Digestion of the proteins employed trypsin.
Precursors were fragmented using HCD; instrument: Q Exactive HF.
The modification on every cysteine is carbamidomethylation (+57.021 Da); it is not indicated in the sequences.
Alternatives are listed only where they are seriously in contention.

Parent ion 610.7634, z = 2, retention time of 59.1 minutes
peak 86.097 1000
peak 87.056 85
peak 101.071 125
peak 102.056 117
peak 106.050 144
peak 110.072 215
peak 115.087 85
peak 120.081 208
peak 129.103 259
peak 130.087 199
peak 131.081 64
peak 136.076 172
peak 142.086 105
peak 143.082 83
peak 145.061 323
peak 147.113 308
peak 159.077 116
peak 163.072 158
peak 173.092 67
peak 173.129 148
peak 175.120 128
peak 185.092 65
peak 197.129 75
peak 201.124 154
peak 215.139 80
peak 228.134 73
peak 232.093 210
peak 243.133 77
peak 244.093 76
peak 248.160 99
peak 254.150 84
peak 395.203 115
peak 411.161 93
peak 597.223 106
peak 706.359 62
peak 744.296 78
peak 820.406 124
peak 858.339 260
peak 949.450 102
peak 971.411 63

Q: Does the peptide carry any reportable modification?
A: Negative.

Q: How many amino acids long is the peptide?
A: 12 residues.

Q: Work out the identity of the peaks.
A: 86.097 -> L/I immonium, 87.056 -> N immonium, 102.056 -> E immonium, 106.050 -> y(1), 110.072 -> H immonium, 120.081 -> F immonium, 145.061 -> y(2)-H2O, 159.077 -> a(2), 163.072 -> y(2), 173.129 -> internal LS-CO, 201.124 -> internal LS, 228.134 -> internal NL, 232.093 -> y(3)-H2O, 411.161 -> b(4), 597.223 -> b(6), 744.296 -> b(7), 858.339 -> b(8), 971.411 -> b(9)

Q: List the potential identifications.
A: ADSHGEFNLSGS
Chance of being right: 0.99